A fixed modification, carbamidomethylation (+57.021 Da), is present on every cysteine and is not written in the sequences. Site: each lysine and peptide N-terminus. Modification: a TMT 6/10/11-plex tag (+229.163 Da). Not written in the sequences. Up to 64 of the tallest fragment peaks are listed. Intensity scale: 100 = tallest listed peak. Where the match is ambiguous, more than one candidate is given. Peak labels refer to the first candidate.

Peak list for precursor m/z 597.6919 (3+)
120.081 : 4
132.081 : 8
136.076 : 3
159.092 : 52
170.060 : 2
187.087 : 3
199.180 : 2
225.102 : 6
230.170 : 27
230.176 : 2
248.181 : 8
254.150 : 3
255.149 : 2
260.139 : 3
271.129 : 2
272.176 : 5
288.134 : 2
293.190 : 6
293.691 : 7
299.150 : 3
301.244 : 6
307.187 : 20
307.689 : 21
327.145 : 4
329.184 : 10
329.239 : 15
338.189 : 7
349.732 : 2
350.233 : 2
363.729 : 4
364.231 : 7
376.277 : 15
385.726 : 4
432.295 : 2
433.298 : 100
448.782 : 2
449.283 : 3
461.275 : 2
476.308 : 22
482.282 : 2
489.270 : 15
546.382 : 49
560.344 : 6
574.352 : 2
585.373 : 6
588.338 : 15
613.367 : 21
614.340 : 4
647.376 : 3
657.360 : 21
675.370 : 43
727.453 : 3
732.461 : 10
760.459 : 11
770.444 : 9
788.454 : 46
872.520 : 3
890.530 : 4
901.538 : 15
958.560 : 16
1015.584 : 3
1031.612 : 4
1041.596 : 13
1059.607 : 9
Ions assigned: immonium W at 159.092, whole tag at 230.170, int TW-CO at 260.139, int TW at 288.134, a1 at 301.244, b1 at 329.239, y1 at 376.277, y2 at 433.298, a2 at 461.275, b2 at 489.270, y3 at 546.382, a3 at 560.344, b3 at 588.338, a4 at 647.376, b4-H2O at 657.360, b4 at 675.370, y4 at 732.461, a5 at 760.459, b5-H2O at 770.444, b5 at 788.454, y6-H2O at 872.520, y6 at 890.530, b6 at 901.538, b7 at 958.560, a8 at 1031.612, b8-H2O at 1041.596, b8 at 1059.607
Rank 1: VCVSLLGTWIGK
Assignment confidence: 99%
Modifications: only the fixed ones; Monoisotopic mass: 1790.0530 Da; Intensity explained: 70%; Cleavages seen: 11 of 11; From protein: (E3-independent) E2 ubiquitin-conjugating enzyme (Ube2o, A0A8I6A0W6); Organism: Rattus norvegicus; Neutral mass: 1790.054 Da

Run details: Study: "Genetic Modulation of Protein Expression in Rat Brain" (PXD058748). The biological source of the sample is Rattus norvegicus. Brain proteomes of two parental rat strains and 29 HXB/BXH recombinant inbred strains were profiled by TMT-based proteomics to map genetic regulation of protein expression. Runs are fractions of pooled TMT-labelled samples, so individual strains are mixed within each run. Sample conditions: material: whole brain. Proteolysis: trypsin. Note that the data were acquired on Orbitrap Fusion with HCD fragmentation.